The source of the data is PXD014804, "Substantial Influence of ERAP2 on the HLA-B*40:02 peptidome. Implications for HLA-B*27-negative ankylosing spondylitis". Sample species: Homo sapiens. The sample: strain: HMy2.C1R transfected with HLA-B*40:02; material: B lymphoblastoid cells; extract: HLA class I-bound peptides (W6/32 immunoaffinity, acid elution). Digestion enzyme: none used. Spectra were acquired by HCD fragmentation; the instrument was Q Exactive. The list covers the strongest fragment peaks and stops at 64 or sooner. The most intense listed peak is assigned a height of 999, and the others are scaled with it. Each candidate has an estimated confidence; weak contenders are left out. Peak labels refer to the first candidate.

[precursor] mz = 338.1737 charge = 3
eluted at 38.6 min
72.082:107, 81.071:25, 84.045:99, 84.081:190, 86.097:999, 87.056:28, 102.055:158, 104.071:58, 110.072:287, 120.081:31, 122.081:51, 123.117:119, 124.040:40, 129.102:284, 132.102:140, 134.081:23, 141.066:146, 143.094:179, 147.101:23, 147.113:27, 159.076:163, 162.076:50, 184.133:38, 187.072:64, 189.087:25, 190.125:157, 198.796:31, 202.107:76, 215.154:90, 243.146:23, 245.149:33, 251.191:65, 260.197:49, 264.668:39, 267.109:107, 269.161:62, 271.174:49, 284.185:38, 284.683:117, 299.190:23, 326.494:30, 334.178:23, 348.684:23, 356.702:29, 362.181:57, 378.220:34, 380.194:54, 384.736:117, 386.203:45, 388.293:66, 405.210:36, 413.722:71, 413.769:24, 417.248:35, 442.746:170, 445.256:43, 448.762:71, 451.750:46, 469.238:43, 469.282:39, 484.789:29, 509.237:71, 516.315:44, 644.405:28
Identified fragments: 132.10 -> y1 +L; 269.16 -> y2 +H; 469.28 -> y4 +SL; 299.19 -> y5^2 +K; 356.70 -> y6^2 +D; 413.72 -> y7^2 +N; 187.07 -> b2 +GE; 405.21 -> y7-17^2; 469.24 -> y8-18^2; 159.08 -> a2; 84.05 -> immonium E-18; 84.08 -> immonium K-17; 86.10 -> immonium L/I; 87.06 -> immonium N; 102.06 -> immonium E; 110.07 -> immonium H
ID: GENDKSLHL
P(correct): 99%
Monoisotopic mass: 1011.4985 Da; Mass error: +0.7 ppm; Share of listed intensity explained: 44%; From protein: Nuclear factor erythroid 2-related factor 2 (NFE2L2, Q16236); Organism: Homo sapiens; Measured neutral mass: 1011.499 Da; Order not shown by the fragments: G1-E2, S6-L7